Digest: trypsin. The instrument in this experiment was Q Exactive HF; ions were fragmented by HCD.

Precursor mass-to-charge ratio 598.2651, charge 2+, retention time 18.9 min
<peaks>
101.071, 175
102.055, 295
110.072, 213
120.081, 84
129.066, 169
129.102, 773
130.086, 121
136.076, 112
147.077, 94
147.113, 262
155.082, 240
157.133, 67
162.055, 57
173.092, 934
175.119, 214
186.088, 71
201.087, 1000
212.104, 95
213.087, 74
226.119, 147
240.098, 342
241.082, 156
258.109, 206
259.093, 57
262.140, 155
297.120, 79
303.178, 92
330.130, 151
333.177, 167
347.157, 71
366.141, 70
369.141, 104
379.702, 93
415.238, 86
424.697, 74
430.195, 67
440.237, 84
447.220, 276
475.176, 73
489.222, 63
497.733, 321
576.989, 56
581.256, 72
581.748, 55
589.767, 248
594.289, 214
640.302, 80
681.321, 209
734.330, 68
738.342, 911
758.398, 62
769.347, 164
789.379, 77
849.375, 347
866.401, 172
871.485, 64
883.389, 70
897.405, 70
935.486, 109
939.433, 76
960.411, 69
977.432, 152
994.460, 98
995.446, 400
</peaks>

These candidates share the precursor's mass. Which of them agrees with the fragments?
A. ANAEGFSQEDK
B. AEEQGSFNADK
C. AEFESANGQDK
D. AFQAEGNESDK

B fits best. Compare the matched b and y ions: 3 for A, 11 for B, 6 for C and 4 for D.

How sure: secure
Peak assignments: 101.071 (immonium Q); 102.055 (immonium E); 120.081 (immonium F); 129.102 (y1-18); 130.086 (y1-17); 147.113 (y1); 173.092 (a2); 186.088 (QG internal); 201.087 (b2); 240.098 (EQ-18 internal); 241.082 (EE-18 internal); 258.109 (EQ internal); 259.093 (EE internal); 262.140 (y2); 330.130 (b3); 333.177 (y3); 424.697 (y8-18^2); 430.195 (y4-17); 447.220 (y4); 489.222 (y9-18^2); 594.289 (y5); 681.321 (y6); 738.342 (y7); 849.375 (y8-17); 866.401 (y8); 977.432 (y9-18); 995.446 (y9)